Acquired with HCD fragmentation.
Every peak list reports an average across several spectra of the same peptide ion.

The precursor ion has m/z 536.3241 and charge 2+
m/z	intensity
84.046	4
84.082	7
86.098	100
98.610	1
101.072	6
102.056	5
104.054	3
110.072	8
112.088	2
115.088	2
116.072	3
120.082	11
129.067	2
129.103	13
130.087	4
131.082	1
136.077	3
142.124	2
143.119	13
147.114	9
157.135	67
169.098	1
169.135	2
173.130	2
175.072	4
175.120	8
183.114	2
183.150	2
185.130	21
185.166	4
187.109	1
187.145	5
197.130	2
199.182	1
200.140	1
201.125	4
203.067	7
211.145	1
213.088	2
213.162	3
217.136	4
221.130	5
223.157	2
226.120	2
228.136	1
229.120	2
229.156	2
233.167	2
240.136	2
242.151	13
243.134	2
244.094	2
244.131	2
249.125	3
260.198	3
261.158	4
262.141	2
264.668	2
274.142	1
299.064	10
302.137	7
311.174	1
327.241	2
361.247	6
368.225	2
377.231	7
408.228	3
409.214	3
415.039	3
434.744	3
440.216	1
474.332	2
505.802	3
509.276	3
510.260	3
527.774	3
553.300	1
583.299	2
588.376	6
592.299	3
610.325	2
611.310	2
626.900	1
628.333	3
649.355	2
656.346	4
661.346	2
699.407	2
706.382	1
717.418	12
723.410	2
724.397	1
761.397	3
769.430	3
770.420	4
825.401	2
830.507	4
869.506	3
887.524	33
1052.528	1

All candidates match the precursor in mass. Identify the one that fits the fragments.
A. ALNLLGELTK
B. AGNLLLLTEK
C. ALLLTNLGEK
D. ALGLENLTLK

Best fit: D
Per candidate, the matched b and y ions number 4 for A, 2 for B, 4 for C and 10 for D.

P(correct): 99%
Explained peaks:
m/z 147.11: y1
m/z 260.20: y2
m/z 361.25: y3
m/z 474.33: y4
m/z 588.38: y5
m/z 717.42: y6
m/z 830.51: y7
m/z 887.52: y8
m/z 185.13: b2
m/z 242.15: b3
m/z 129.10: y1-H2O
m/z 130.09: y1-NH3
m/z 699.41: y6-H2O
m/z 157.14: a2
m/z 200.14: int NL-CO
m/z 228.14: int NL
m/z 243.13: int LE
m/z 244.09: int EN
m/z 84.05: immonium E-H2O
m/z 84.08: immonium K-NH3
m/z 86.10: immonium L/I
m/z 102.06: immonium E